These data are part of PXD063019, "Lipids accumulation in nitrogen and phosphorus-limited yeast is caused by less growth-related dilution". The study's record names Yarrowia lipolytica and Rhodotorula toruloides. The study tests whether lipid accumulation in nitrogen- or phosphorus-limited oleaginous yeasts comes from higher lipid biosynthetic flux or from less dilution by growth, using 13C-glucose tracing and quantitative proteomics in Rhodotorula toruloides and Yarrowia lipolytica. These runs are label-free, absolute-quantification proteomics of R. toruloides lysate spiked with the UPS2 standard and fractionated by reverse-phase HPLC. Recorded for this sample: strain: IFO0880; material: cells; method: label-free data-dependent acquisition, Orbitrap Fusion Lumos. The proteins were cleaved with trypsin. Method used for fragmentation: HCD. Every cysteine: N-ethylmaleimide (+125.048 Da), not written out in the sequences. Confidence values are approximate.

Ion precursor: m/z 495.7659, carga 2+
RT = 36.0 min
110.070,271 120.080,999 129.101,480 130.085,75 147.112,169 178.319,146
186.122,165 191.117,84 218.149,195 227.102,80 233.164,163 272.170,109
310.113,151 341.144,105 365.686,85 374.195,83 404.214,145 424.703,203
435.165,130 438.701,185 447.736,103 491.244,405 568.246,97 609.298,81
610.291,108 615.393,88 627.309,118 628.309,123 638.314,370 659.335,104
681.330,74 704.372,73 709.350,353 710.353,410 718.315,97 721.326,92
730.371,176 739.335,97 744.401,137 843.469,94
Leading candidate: FIAPASQEK
Posterior probability: 99%
Chemical formula: C45H71N11O14
Monoisotopic mass: 989.5182 Da
Precursor error: -1.0 ppm
Backbone bonds with an ion: 5 of 8
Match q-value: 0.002
Observed mass: 989.517 Da
Peptide ends: one end was not made by the enzyme
What each peak is: 147.11 [y1], 404.21 [y3], 491.24 [y4], 659.34 [y6], 730.37 [y7], 365.69 [y7^2], 129.10 [y1-18], 130.09 [y1-17], 233.16 [a2], 120.08 [imm(F)]